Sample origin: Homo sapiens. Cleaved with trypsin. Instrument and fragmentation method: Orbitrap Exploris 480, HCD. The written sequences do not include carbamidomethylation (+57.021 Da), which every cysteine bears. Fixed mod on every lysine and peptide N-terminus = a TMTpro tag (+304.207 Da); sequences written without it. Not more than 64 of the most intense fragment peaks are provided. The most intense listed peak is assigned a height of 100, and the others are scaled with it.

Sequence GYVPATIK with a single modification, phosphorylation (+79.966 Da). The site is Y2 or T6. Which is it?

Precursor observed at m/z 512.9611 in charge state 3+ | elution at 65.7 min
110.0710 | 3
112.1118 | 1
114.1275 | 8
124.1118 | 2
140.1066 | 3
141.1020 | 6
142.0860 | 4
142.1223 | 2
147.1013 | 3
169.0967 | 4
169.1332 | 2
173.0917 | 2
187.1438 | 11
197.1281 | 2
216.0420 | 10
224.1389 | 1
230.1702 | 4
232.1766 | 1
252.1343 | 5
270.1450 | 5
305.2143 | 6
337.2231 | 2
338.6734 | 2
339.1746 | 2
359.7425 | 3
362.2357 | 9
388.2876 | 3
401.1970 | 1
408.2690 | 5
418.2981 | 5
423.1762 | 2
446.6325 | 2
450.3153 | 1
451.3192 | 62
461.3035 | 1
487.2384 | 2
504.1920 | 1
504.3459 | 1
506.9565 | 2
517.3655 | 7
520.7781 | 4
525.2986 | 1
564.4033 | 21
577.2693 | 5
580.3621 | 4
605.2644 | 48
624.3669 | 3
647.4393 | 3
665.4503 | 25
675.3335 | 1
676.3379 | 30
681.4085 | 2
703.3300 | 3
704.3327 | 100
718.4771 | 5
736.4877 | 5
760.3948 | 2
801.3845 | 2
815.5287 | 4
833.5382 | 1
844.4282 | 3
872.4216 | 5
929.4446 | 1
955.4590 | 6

The modification sits at Y2, so the peptide is GY[+79.9663]VPATIK. For b2 at 605.2644, y3 at 665.4503 and b3 at 704.3327, Y2 gives a match and placement on T6 gives none.

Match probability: 99%
Peaks accounted for: 141.10 is int PA-CO | 169.10 is int PA | 169.13 is int VP-CO | 173.09 is int AT | 197.13 is int VP | 216.04 is Imm-Y(ph) | 252.13 is int PAT-H2O | 270.15 is int PAT | 305.21 is intact tag | 359.74 is y4-H2O 2+ | 362.24 is b1 | 408.27 is y5-H2O 2+ | 451.32 is y1 | 506.96 is prec-H2O 3+ | 564.40 is y2 | 577.27 is a2 | 605.26 is b2 | 647.44 is y3-H2O | 665.45 is y3 | 676.34 is a3 | 704.33 is b3 | 718.48 is y4-H2O | 736.49 is y4 | 801.38 is b4 | 815.53 is y5-H2O | 833.54 is y5 | 844.43 is a5 | 872.42 is b5 | 955.46 is b6-H2O